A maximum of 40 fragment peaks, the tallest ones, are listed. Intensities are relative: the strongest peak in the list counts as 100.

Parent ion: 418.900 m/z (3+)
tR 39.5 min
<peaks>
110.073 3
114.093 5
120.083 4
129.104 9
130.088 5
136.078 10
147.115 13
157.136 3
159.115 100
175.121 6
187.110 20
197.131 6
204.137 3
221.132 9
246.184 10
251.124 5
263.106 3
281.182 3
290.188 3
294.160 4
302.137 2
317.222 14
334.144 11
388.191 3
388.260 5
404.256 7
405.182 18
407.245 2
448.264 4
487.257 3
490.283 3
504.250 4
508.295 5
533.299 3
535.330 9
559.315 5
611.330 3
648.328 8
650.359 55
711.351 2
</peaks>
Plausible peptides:
#1 GVHLTVDESGLK, probability 0.99
Modified residues: none
Elemental formula: C54H91N15O19
Share of listed intensity explained: 45%
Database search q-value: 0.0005
From protein: Asp23/Gls24 family envelope stress response protein (RAK27_06650, A0AAW9K7S1)
Location: 63-74
Neutral mass: 1253.678 Da
Order not fixed by the main ion series: G1-H3, G10-L11
Annotation:
110.073,Imm-H
129.104,a2
130.088,y1-17
147.115,y1
159.115,y3^2
294.160,b3
317.222,y3
404.256,y4
407.245,b4
490.283,b5-18
508.295,b5
533.299,y5
648.328,y6

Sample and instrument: The sample: material: bacterial cells; medium: meat simulation medium; time: exponential growth phase. The protease here was trypsin. The instrument in this experiment was Q Exactive HF-X; ions were fragmented by HCD.